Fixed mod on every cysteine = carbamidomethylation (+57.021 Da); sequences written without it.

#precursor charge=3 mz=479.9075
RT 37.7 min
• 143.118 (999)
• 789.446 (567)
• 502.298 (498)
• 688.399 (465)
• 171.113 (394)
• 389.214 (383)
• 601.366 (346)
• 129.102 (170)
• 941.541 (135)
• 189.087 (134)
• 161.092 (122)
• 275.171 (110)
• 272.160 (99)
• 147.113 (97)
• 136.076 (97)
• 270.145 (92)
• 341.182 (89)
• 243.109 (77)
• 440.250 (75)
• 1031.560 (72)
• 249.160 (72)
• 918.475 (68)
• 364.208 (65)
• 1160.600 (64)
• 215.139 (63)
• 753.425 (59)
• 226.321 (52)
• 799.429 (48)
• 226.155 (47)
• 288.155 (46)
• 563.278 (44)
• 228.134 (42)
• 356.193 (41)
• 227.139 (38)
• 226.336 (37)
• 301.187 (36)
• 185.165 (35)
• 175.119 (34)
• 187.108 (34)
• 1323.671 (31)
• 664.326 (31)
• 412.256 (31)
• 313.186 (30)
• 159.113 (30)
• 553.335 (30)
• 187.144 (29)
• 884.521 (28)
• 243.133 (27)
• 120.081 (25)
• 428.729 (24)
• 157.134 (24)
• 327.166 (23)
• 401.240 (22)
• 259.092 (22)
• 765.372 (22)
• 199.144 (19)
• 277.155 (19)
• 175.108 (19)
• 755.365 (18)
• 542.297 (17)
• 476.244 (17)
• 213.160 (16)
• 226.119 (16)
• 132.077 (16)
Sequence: STIEEITTSSNQK
Reliability: good
Alternative assignments: none
Modified residues: none; Calculated mass: 1436.6995 Da; Matched intensity: 17%; Bonds covered: 8 of 12; Measured neutral mass: 1436.701 Da
Peak identities: y_1-18 = 129.102 | y_1 = 147.113 | a_2 = 161.092 | b_2 = 189.087 | y_2 = 275.171 | y_3 = 389.214 | y_4 = 476.244 | y_5 = 563.278 | y_6 = 664.326 | y_7 = 765.372
Likely interfering peptide: GLTSVINQK (2+, m/z 480.28): b_2 = 171.113 | b_3 = 272.160 | y_4 = 502.298 | y_5 = 601.366 | y_6 = 688.399 | y_7 = 789.446

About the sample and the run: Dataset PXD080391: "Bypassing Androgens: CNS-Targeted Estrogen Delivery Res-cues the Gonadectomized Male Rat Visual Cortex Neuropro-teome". Sampled organism(s): Rattus norvegicus. Recorded for this sample: strain: Brown Norway; material: visual cortex; treatment: orchiectomy. Protein digestion was performed with trypsin. Acquired on Orbitrap Exploris 480.